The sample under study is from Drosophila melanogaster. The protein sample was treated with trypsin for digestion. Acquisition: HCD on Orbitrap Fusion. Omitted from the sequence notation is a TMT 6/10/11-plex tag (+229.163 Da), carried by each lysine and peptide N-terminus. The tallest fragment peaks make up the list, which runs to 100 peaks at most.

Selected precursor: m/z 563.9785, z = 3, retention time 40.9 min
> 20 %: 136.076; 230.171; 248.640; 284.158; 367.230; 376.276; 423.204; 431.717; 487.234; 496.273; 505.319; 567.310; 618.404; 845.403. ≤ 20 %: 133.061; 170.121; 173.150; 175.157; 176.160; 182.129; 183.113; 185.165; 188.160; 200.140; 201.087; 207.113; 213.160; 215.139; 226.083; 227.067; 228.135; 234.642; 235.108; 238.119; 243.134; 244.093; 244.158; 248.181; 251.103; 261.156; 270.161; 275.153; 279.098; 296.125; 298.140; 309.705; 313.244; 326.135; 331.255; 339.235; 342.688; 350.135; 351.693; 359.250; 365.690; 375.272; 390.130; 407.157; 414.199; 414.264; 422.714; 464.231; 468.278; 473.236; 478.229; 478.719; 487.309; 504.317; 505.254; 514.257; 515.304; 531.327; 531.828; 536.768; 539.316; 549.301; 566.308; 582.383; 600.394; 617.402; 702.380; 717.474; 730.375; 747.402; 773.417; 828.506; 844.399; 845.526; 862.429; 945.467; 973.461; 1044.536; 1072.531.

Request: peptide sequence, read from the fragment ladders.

The precursor at m/z 563.9785, charge 3+, has a neutral mass of 1688.914 Da.

Reading from the C-terminal end, the y series starts at water plus a proton (19.018):
y1 376.276: +357.258 = K(+229.16)
y2 505.319: +129.043 = E
y3 618.404: +113.085 = L/I
y4 717.474: +99.070 = V
y5 845.526: +128.052 = Q
MH+ minus the last y ion: 844.39 = a stretch that the mass alone does not identify

b series from the N-terminal end, starting value H+ (1.007):
b1 367.230: +366.223 = H with the terminal +229.16
b2 496.273: +129.043 = E
b3 567.310: +71.037 = A
b4 730.375: +163.065 = Y
b5 845.403: +115.028 = D
b6 973.461: +128.058 = Q
b7 1072.531: +99.070 = V
From the last b ion to the whole peptide (MH+, less water): 599.38 = a stretch that the mass alone does not identify

It matches HEAYDQVLEK, which is 1688.914 Da by calculation. Telling L from I takes more than these masses.

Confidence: confident
Annotated peaks: y1 (376.28), y2 (505.32), y3 (618.40), y3²⁺ (309.71), y4 (717.47), y5 (845.53), b1 (367.23), b2 (496.27), b2²⁺ (248.64), b3 (567.31), b3²⁺ (284.16), b4 (730.38), b4²⁺ (365.69), b5 (845.40), b5²⁺ (423.20), b6 (973.46), b6²⁺ (487.23), b7 (1072.53), b7²⁺ (536.77), y1-NH3 (359.25), y2-H2O (487.31), y2-H2O²⁺ (244.16), y3-H2O (600.39), y5-NH3 (828.51), y5-H2O²⁺ (414.26), b3-H2O (549.30), b3-H2O²⁺ (275.15), b5-H2O²⁺ (414.20), b6-H2O²⁺ (478.23), b6-NH3²⁺ (478.72), a1 (339.24), a2 (468.28), a3 (539.32), a4 (702.38), a6 (945.47), a7 (1044.54), internal VL-CO (185.17), internal QV-CO (200.14), internal EA (201.09), internal AY-CO (207.11), internal VL (213.16), internal LE-CO (215.14), internal QV (228.14), internal AY (235.11), internal LE (243.13), internal DQ (244.09), internal YD-CO (251.10), internal YD (279.10), internal AYD (350.14), internal YDQ (407.16), Y immonium (136.08), whole tag (230.17)